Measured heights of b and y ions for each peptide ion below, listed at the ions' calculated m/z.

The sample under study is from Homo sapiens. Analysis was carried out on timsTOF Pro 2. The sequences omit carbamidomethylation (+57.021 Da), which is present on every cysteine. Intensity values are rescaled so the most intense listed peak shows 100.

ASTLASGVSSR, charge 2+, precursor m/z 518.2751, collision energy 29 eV
```text
260.124;15 (b3)
349.183;12 (y3)
373.208;16 (b4)
448.251;15 (y4)
505.273;15 (y5)
592.305;46 (y6)
663.342;100 (y7)
687.367;13 (b8)
776.426;26 (y8)
877.474;17 (y9)
964.506;4 (y10)
```

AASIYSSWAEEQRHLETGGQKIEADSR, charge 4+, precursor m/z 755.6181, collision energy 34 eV
```text
143.081;7 (b2)
230.114;52 (b3)
262.151;53 (y2)
343.198;50 (b4)
448.215;43 (y4)
506.261;17 (b5)
530.773;38 (y10^2+)
577.258;26 (y5)
581.297;50 (y11^2+)
593.293;55 (b6)
645.818;100 (y12^2+)
680.325;54 (b7)
690.342;41 (y6)
702.360;45 (y13^2+)
740.347;52 (b13^2+)
770.889;39 (y14^2+)
818.437;59 (y7)
866.404;62 (b8)
912.969;50 (y16^2+)
946.495;9 (y8)
977.490;38 (y17^2+)
1003.517;8 (y9)
1042.012;58 (y18^2+)
1060.538;27 (y10)
1077.530;47 (y19^2+)
1161.586;73 (y11)
1165.562;46 (b21^2+)
1170.570;41 (y20^2+)
1214.086;60 (y21^2+)
1257.602;66 (y22^2+)
1290.628;37 (y12)
1339.134;74 (y23^2+)
1474.710;7 (y26^2+)
```

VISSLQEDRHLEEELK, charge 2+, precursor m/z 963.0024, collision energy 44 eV
```text
300.192;67 (b3)
389.239;100 (y3)
518.282;40 (y4)
647.325;59 (y5)
760.409;75 (y6)
897.468;68 (y7)
1028.537;26 (b9)
1407.723;53 (b12)
1536.765;20 (b13)
```

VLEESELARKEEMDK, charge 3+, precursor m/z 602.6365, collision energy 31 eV
```text
262.140;6 (y2)
342.202;6 (b3)
393.180;8 (y3)
471.245;7 (b4)
503.753;2 (y8^2+)
522.223;5 (y4)
560.295;8 (y9^2+)
624.816;4 (y10^2+)
651.265;5 (y5)
668.332;22 (y11^2+)
687.320;5 (b6)
707.365;5 (b12^2+)
732.854;15 (y12^2+)
779.360;6 (y6)
797.375;100 (y13^2+)
853.917;24 (y14^2+)
935.461;2 (y7)
1006.499;5 (y8)
1248.625;5 (y10)
1335.657;2 (y11)
1464.700;3 (y12)
```

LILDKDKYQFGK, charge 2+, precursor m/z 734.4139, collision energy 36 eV
```text
340.259;46 (b3)
351.203;72 (y3)
479.261;100 (y4)
642.325;46 (y5)
826.503;62 (b7)
989.567;25 (b8)
1013.541;48 (y8)
1128.568;55 (y9)
1241.652;18 (y10)
```

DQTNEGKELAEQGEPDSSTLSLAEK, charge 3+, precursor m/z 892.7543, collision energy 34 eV
```text
244.093;44 (b2)
345.140;37 (b3)
451.696;52 (b8^2+)
543.757;30 (b10^2+)
547.309;27 (y5)
574.296;100 (y11^2+)
588.226;26 (b5)
608.278;50 (b11^2+)
645.247;22 (b6)
660.393;26 (y6)
672.307;38 (b12^2+)
700.818;36 (b13^2+)
731.357;39 (y14^2+)
761.440;54 (y7)
765.339;86 (b14^2+)
773.342;26 (b7)
795.878;46 (y15^2+)
813.866;32 (b15^2+)
831.397;17 (y16^2+)
914.895;48 (b17^2+)
935.504;16 (y9)
958.411;5 (b18^2+)
1015.469;27 (b9)
1045.018;41 (y20^2+)
1050.531;17 (y10)
1065.477;31 (b20^2+)
1086.506;29 (b10)
1147.584;11 (y11)
1166.561;27 (y22^2+)
1215.549;38 (b11)
1217.085;30 (y23^2+)
1333.648;32 (y13)
1529.671;21 (b14)
```